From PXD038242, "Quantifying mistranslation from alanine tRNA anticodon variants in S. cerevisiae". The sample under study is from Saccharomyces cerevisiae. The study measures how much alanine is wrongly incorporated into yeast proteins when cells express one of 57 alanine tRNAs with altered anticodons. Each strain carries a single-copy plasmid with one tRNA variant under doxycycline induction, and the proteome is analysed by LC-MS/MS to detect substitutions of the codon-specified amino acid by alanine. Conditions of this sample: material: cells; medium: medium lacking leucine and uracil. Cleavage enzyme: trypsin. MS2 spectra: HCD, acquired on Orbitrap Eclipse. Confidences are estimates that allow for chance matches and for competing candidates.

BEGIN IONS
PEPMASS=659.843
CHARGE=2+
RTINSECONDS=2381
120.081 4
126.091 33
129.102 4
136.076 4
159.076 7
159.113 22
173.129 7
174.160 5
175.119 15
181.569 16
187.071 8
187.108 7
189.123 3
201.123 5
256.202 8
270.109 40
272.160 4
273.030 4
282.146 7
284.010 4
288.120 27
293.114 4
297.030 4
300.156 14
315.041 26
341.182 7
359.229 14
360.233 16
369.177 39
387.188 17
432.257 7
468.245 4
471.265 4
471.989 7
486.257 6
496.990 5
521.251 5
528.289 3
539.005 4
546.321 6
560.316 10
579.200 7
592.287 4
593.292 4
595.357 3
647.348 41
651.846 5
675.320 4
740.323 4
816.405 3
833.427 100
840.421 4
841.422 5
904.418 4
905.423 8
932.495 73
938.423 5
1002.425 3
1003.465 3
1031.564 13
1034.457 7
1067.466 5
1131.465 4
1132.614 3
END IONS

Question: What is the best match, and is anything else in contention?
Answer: DATVVWSQSK[Acetyl]R
Estimated confidence: confident

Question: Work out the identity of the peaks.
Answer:
126.09	K(ac)-NH3 immonium
159.08	a2
173.13	internal-TV-CO
175.12	y1
187.07	b2
201.12	internal-TV
270.11	b3-H2O
272.16	internal-ATV
288.12	b3
369.18	b4-H2O
387.19	b4
432.26	y3
468.25	b5-H2O
486.26	b5
560.32	y4
647.35	y5
816.41	y6-NH3
833.43	y6
932.50	y7
1031.56	y8
1132.61	y9

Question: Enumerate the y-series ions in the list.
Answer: y1, y3, y4, y5, y6, y7, y8 and y9.